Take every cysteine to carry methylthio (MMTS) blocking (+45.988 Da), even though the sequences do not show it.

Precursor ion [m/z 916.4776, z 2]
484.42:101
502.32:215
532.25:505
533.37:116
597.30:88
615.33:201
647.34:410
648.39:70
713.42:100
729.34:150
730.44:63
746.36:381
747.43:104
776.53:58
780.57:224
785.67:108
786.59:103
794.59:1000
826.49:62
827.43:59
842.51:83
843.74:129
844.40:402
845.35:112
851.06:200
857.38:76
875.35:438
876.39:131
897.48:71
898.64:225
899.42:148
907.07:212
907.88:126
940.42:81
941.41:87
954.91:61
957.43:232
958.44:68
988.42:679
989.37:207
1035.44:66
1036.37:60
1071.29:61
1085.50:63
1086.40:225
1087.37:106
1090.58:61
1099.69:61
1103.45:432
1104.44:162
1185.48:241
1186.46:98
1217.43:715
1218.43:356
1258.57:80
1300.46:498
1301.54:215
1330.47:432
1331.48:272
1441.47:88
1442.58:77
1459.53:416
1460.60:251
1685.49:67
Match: MLKELNDLEVDGSQIK, confident, 99%
Mods: none
Error: +0.5 ppm
Share of listed intensity explained: 80%
Bonds covered: 11 of 15
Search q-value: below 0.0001
Protein match: RNA-binding protein lark (BEMITA_LOCUS11338, A0A9P0F5J6)
Residues the ladder does not order: G12-K16
Annotated peaks:
484.42:101 (unassigned)
502.32:215 (b4)
532.25:505 (y5)
533.37:116 (y5 13C)
597.30:88 (b5-H2O)
615.33:201 (b5)
647.34:410 (y6)
648.39:70 (y6 13C)
713.42:100 (unassigned)
729.34:150 (b6)
730.44:63 (unassigned)
746.36:381 (y7)
747.43:104 (y7 13C)
776.53:58 (unassigned)
780.57:224 (unassigned)
785.67:108 (unassigned)
786.59:103 (unassigned)
794.59:1000 (y14++)
826.49:62 (b7-H2O)
827.43:59 (unassigned)
842.51:83 (unassigned)
843.74:129 (unassigned)
844.40:402 (b7)
845.35:112 (b7 13C)
851.06:200 (y15++)
857.38:76 (y8-H2O)
875.35:438 (y8)
876.39:131 (y8 13C)
897.48:71 (unassigned)
898.64:225 (unassigned)
899.42:148 (unassigned)
907.07:212 (unassigned)
907.88:126 (unassigned)
940.42:81 (b8-NH3)
941.41:87 (unassigned)
954.91:61 (unassigned)
957.43:232 (b8)
958.44:68 (b8 13C)
988.42:679 (y9)
989.37:207 (y9 13C)
1035.44:66 (unassigned)
1036.37:60 (unassigned)
1071.29:61 (unassigned)
1085.50:63 (y10-H2O)
1086.40:225 (b9)
1087.37:106 (b9 13C)
1090.58:61 (unassigned)
1099.69:61 (unassigned)
1103.45:432 (y10)
1104.44:162 (y10 13C)
1185.48:241 (b10)
1186.46:98 (b10 13C)
1217.43:715 (y11)
1218.43:356 (y11 13C)
1258.57:80 (unassigned)
1300.46:498 (b11)
1301.54:215 (b11 13C)
1330.47:432 (y12)
1331.48:272 (y12 13C)
1441.47:88 (unassigned)
1442.58:77 (unassigned)
1459.53:416 (y13)
1460.60:251 (y13 13C)
1685.49:67 (unassigned)

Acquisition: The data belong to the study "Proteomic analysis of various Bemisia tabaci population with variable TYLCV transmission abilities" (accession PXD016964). Origin (species): Bemisia tabaci. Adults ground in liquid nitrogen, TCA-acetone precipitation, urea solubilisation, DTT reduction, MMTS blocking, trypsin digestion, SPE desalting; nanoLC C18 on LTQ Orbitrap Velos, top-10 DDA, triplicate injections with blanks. Sample conditions: material: whole adult insects; medium: cotton seedlings. enzyme=trypsin. Mass spectrometer: LTQ Orbitrap Velos. Fragment masses are of low resolution, good to about 0.5 m/z.